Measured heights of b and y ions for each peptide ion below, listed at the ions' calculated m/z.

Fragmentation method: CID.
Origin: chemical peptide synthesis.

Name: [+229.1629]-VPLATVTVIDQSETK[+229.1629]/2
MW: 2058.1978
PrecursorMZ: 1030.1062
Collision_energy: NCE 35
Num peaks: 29
329.239 30 b1+
376.276 9 y1+
426.291 2 b2+
477.323 13 y2+
539.375 8 b3+
606.366 6 y3+
610.413 17 b4+
693.398 20 y4+
711.460 15 b5+
810.529 24 b6+
821.457 54 y5+
865.991 11 y14++
911.576 16 b7+
936.484 41 y6+
1010.645 13 b8+
1049.568 49 y7+
1123.729 17 b9+
1148.636 17 y8+
1238.756 37 b10+
1249.684 54 y9+
1348.752 17 y10+
1366.814 5 b11+
1449.800 20 y11+
1453.846 3 b12+
1520.837 8 y12+
1582.889 4 b13+
1633.921 2 y13+
1683.937 4 b14+
1730.974 100 y14+

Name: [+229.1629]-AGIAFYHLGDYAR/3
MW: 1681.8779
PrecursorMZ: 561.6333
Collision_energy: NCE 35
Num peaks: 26
175.119 3 y1+
301.207 4 b1+
358.229 1 b2+
409.219 31 y3+
416.209 30 y7++
471.313 9 b3+
495.274 100 b7++
497.741 12 y8++
524.246 8 y4+
542.350 30 b4+
551.816 19 b8++
571.275 5 y9++
580.327 6 b9++
581.268 90 y5+
606.793 2 y10++
637.840 40 b10++
663.336 1 y11++
689.418 45 b5+
691.846 5 y12++
694.352 69 y6+
719.372 5 b11++
754.890 10 b12++
831.411 20 y7+
852.482 67 b6+
989.541 2 b7+
994.474 3 y8+

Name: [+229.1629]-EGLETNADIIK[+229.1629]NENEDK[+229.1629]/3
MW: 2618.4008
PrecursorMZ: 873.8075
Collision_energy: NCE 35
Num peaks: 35
359.213 9 b1+
367.698 2 y4++
376.276 47 y1+
416.234 5 b2+
489.241 1 y6++
491.303 8 y2+
529.318 7 b3+
620.345 6 y3+
658.361 19 b4+
667.869 12 y7++
724.411 12 y8++
734.388 18 y4+
759.409 10 b5+
780.953 94 y9++
821.974 46 b11++
838.467 13 y10++
863.431 4 y5+
878.996 5 b12++
931.007 7 y12++
943.517 22 b13++
944.489 16 b7+
977.474 18 y6+
981.531 12 y13++
1000.539 6 b14++
1046.052 9 y14++
1059.516 44 b8+
1065.060 9 b15++
1102.594 5 y15++
1122.573 100 b16++
1131.105 11 y16++
1172.600 5 b9+
1285.684 7 b10+
1334.732 4 y7+
1447.816 3 y8+
1560.900 1 y9+

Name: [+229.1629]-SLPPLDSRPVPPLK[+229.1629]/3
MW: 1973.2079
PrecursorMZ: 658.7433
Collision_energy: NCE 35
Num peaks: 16
317.202 4 b1+
342.236 3 y4++
376.276 2 y1+
430.286 8 b2+
548.322 8 b8++
561.863 100 y8++
586.413 2 y3+
619.377 1 y9++
646.382 1 b10++
683.465 12 y4+
724.445 1 y11++
737.476 1 b5+
772.972 14 y12++
829.514 3 y13++
852.503 28 b6+
879.586 6 y6+

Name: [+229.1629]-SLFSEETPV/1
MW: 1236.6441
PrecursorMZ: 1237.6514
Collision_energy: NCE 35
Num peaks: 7
430.286 3 b2+
577.355 8 b3+
664.387 6 b4+
793.429 17 b5+
922.472 50 b6+
1023.520 100 b7+
1120.572 2 b8+